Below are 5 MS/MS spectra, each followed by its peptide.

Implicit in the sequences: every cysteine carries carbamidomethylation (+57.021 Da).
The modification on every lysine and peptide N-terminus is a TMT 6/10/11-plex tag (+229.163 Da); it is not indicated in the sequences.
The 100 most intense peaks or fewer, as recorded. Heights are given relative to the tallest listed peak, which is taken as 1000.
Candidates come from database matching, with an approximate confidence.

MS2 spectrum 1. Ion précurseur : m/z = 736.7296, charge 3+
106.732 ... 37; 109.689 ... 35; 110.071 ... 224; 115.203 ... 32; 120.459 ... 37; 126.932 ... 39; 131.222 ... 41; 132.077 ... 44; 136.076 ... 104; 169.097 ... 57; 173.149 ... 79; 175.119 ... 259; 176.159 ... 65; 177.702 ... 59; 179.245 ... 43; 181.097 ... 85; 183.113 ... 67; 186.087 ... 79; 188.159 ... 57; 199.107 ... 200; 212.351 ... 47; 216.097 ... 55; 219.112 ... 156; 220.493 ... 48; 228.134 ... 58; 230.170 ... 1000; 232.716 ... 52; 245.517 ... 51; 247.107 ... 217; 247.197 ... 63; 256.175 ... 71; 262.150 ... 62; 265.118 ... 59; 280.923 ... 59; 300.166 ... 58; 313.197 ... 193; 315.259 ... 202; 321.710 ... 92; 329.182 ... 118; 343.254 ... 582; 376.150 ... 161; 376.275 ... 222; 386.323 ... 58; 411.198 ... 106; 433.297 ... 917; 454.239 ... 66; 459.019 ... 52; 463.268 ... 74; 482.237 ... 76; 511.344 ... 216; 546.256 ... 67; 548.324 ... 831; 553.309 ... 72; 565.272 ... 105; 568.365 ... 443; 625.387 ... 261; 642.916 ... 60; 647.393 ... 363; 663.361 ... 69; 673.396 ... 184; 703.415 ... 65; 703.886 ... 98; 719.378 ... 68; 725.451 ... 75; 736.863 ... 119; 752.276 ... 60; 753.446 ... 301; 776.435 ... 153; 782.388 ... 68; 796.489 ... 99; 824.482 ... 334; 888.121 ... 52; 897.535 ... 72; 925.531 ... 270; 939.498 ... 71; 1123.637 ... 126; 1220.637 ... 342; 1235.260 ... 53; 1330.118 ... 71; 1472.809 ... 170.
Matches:
* LPAGGQATPM[+15.9949]TYEVNGK - 0.99
Explained intensity: 45%; Observed mass: 2207.167 Da
Assignments: 136.076 = immonium Y | 186.087 = internal AGG | 230.170 = cleaved tag | 315.259 = a1 | 343.254 = b1 | 376.275 = y1 | 411.198 = internal PAGGQ | 433.297 = y2 | 482.237 = internal PAGGQA | 511.344 = b3 | 568.365 = b4 | 625.387 = b5 | 725.451 = a6 | 753.446 = b6 | 796.489 = a7 | 824.482 = b7 | 897.535 = a8 | 925.531 = b8

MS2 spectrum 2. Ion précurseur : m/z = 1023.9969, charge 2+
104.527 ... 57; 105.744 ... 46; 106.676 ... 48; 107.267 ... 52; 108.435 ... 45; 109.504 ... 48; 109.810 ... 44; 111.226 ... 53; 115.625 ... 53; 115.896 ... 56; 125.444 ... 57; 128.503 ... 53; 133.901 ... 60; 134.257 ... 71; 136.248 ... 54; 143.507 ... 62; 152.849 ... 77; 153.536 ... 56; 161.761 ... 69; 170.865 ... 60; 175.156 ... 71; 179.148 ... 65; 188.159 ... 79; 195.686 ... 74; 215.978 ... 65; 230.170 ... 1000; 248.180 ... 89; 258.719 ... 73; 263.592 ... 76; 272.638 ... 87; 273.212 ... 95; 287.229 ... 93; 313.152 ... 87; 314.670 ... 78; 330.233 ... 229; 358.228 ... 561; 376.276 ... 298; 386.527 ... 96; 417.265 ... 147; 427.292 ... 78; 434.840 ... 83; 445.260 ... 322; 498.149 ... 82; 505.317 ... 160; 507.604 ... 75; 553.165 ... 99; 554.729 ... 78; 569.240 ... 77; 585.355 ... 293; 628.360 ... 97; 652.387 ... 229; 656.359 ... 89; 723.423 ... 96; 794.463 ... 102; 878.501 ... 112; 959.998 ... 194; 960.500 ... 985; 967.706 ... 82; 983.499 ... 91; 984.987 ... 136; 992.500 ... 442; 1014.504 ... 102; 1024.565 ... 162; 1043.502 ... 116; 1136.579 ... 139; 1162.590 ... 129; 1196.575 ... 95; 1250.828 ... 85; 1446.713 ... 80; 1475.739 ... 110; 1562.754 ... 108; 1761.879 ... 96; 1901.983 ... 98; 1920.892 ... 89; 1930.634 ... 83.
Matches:
* QSPNTM[+15.9949]SDM[+15.9949]AAFEK - 0.99
Explained intensity: 34%; Observed mass: 2045.979 Da
Assignments: 230.170 = cleaved tag | 313.152 = internal PNT | 330.233 = a1 | 358.228 = b1 | 376.276 = y1 | 417.265 = a2 | 445.260 = b2 | 505.317 = y2 | 628.360 = a4 | 652.387 = y3 | 656.359 = b4 | 723.423 = y4 | 794.463 = y5

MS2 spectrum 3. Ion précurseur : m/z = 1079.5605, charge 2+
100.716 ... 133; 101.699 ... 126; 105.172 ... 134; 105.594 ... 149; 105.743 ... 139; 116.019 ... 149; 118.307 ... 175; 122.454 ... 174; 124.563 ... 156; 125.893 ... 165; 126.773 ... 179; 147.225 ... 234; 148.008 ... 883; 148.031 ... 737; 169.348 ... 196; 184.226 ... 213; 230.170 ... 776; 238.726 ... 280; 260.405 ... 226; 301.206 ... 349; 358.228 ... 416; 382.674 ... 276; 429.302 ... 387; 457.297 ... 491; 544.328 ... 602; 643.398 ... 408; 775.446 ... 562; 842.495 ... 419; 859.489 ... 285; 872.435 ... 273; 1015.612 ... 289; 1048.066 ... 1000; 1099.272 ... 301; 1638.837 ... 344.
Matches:
* AGVSVAQAQYDLM[+15.9949]LAGYR - 0.90
Explained intensity: 38%; Observed mass: 2157.106 Da
Assignments: 230.170 = cleaved tag | 301.206 = b1 | 358.228 = b2 | 429.302 = a3 | 457.297 = b3 | 544.328 = b4 | 643.398 = b5 | 775.446 = y7-CH4SO | 842.495 = b7

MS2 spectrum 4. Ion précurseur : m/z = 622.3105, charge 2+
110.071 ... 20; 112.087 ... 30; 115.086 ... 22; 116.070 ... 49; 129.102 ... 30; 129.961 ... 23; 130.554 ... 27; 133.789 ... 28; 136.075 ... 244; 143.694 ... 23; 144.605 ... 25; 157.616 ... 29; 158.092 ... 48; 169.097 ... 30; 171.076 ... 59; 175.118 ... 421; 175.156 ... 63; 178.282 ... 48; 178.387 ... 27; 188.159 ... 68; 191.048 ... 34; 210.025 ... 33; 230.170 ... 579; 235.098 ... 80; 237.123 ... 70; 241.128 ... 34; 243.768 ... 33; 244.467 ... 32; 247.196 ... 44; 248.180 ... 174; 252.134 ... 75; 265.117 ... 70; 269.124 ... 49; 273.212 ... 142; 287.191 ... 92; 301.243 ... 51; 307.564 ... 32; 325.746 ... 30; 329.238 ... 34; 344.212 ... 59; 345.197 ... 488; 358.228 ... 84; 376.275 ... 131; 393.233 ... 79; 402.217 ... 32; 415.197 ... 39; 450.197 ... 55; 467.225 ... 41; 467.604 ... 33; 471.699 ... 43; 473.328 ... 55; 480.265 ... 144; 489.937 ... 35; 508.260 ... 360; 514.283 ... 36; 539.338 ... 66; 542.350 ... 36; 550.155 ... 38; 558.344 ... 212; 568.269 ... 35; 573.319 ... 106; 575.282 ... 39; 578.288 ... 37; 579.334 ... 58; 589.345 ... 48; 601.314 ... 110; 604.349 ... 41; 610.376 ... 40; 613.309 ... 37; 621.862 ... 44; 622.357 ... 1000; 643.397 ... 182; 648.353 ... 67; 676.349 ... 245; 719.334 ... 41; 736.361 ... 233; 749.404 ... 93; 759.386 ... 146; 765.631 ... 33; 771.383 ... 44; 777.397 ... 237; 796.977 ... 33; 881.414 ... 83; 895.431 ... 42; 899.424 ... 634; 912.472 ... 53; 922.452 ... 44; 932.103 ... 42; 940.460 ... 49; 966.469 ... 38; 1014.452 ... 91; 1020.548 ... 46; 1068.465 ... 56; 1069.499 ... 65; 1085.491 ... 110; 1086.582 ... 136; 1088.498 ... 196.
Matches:
* DYPATYER - 0.98
Explained intensity: 47%; Observed mass: 1242.606 Da
Assignments: 112.087 = immonium R-NH3 | 136.075 = immonium Y | 158.092 = y1-NH3 | 169.097 = internal PA | 175.118 = y1 | 230.170 = cleaved tag | 237.123 = internal TY-CO | 265.117 = internal TY | 345.197 = b1 | 450.197 = y3-NH3 | 467.225 = y3 | 480.265 = a2 | 508.260 = b2 | 568.269 = y4 | 613.309 = parent-H2O++ | 648.353 = a4 | 676.349 = b4 | 719.334 = y6-NH3 | 736.361 = y6 | 749.404 = a5 | 759.386 = b5-H2O | 777.397 = b5 | 881.414 = y7-H2O | 899.424 = y7 | 922.452 = b6-H2O | 940.460 = b6 | 1069.499 = b7

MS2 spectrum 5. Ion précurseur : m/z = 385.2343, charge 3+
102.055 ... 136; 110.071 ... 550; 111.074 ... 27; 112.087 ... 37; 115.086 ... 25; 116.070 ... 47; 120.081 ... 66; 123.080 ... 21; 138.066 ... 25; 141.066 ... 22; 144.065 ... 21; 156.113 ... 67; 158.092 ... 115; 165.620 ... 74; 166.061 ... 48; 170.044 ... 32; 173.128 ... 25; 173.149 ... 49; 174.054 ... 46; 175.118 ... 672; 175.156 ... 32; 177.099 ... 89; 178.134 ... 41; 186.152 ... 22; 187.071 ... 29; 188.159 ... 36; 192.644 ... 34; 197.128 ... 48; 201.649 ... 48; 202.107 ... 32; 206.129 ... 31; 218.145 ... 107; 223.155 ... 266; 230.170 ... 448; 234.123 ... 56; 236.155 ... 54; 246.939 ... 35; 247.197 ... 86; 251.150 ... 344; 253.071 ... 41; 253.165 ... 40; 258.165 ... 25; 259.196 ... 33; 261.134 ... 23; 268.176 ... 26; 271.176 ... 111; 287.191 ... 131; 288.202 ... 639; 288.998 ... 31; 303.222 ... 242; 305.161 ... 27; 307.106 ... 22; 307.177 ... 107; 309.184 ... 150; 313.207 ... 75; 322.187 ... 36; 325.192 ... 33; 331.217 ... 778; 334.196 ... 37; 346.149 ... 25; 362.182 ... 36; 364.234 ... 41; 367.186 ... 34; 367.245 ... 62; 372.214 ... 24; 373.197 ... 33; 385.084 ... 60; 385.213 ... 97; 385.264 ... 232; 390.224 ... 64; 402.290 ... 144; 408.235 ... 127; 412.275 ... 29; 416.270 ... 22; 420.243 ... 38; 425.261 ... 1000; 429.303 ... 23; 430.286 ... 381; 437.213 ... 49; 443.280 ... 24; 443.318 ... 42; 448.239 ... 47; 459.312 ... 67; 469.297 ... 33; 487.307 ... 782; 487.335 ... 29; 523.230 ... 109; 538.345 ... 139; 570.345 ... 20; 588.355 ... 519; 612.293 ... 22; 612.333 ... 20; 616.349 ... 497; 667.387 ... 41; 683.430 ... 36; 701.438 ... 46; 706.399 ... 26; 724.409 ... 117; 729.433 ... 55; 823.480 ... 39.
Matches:
* TVGELHLR - 0.99
Explained intensity: 73%; Observed mass: 1152.681 Da
Assignments: 102.055 = immonium E | 110.071 = immonium H | 111.074 = immonium H isotope | 112.087 = immonium R-NH3 | 158.092 = y1-NH3 | 175.118 = y1 | 187.071 = internal GE | 223.155 = internal LH-CO | 230.170 = cleaved tag | 251.150 = internal LH | 271.176 = y2-NH3 | 288.202 = y2 | 303.222 = a1 | 325.192 = y5-H2O++ | 331.217 = b1 | 334.196 = y5++ | 364.234 = internal LHL | 402.290 = a2 | 408.235 = y3-NH3 | 412.275 = b2-H2O | 425.261 = y3 | 430.286 = b2 | 437.213 = internal GELH | 459.312 = a3 | 469.297 = b3-H2O | 487.307 = b3 | 538.345 = y4 | 588.355 = a4 | 616.349 = b4 | 667.387 = y5 | 701.438 = a5 | 706.399 = y6-H2O | 724.409 = y6 | 729.433 = b5 | 823.480 = y7

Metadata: Digested with trypsin. The peptides were measured on Orbitrap Fusion Lumos.